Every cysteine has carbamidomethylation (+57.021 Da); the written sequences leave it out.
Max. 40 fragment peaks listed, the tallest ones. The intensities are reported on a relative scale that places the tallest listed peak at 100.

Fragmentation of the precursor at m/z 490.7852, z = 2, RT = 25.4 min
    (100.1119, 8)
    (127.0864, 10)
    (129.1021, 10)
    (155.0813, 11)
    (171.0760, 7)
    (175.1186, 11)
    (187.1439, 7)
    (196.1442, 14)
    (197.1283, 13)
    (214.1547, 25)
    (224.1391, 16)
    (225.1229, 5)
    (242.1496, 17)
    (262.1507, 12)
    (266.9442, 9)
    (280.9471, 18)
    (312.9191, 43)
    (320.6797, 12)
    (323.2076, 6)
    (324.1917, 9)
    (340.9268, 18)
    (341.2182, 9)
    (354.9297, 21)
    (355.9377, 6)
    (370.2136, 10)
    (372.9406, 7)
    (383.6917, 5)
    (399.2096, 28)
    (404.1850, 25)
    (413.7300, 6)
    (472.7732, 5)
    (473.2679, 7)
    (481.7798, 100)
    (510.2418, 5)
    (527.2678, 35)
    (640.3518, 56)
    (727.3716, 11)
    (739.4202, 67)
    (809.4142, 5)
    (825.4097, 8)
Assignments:
m/z 175.1186: y1
m/z 262.1507: y2
m/z 399.2096: y3
m/z 527.2678: y4
m/z 640.3518: y5
m/z 320.6797: y5^2
m/z 739.4202: y6
m/z 370.2136: y6^2
m/z 242.1496: b2
m/z 341.2182: b3
m/z 510.2418: y4-NH3
m/z 224.1391: b2-H2O
m/z 225.1229: b2-NH3
m/z 323.2076: b3-H2O
m/z 324.1917: b3-NH3
m/z 214.1547: a2
m/z 481.7798: precursor-H2O^2
Ranking: {"QLVLQHSR": "99%"}
Mods: none
Chemical formula: C42H73N15O12
Theoretical neutral mass: 979.5563 Da
Error: -0.5 ppm
Share of listed intensity explained: 61%
Protein match: Transforming growth factor-beta-induced protein ig-h3 (TGFBI, Q15582)
Position in protein: 31-38
Species: Homo sapiens
Neutral mass: 979.556 Da
Cleavage: one end was not made by the enzyme
Stretches of unproven order: Q1-L2

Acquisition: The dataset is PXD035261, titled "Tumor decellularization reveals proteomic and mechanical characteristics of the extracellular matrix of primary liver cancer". The biological source of the sample is Homo sapiens. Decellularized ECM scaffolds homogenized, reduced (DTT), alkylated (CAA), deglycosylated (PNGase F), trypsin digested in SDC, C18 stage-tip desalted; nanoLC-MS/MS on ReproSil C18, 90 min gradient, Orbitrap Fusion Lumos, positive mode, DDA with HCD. Proteins were proteolysed with trypsin. Instrument and fragmentation method: Orbitrap Fusion Lumos, HCD.